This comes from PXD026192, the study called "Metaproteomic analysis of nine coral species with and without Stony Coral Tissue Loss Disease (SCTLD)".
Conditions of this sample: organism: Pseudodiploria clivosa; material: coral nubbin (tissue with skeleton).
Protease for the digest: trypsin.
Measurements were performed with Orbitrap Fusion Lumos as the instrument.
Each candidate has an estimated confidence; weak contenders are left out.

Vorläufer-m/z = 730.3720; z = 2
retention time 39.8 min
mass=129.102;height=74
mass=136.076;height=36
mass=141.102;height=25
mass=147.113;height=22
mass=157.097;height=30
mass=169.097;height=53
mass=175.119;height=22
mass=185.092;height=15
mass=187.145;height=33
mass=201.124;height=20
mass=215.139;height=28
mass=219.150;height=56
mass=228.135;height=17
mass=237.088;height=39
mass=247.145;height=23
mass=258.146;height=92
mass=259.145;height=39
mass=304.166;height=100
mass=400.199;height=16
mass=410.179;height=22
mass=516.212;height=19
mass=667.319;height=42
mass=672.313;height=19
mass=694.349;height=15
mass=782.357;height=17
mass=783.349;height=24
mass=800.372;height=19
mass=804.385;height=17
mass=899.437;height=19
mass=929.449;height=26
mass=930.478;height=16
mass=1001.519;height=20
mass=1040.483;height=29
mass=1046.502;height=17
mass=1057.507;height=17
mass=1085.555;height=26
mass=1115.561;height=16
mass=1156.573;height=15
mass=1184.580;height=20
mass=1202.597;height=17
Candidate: GVFVQYVHANSPAA
Assignment confidence: firm
Modifications: none | Chemical formula: C67H98N18O19 | Theoretical neutral mass: 1458.7256 Da | Explained intensity: 68% | Bond coverage: 10 of 13 | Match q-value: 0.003 | Precursor neutral mass: 1458.729 Da | Specificity: one end was not made by the enzyme | Order not fixed by the main ion series: G1-V2, P12-A14
Fragment ions: 129.10 is a(2) | 136.08 is Y immonium | 141.10 is internal PA-28 | 157.10 is b(2) | 169.10 is internal PA | 185.09 is internal SP | 219.15 is internal VF-28 | 228.14 is internal VQ | 247.15 is internal VF | 258.15 is y(3) | 304.17 is b(3) | 400.20 is internal YVH | 410.18 is internal HANS | 667.32 is y(7) | 694.35 is b(6) | 929.45 is y(9) | 930.48 is b(8) | 1001.52 is b(9) | 1040.48 is y(10)-17 | 1057.51 is y(10) | 1115.56 is b(10) | 1156.57 is y(11) | 1184.58 is b(11)-18 | 1202.60 is b(11)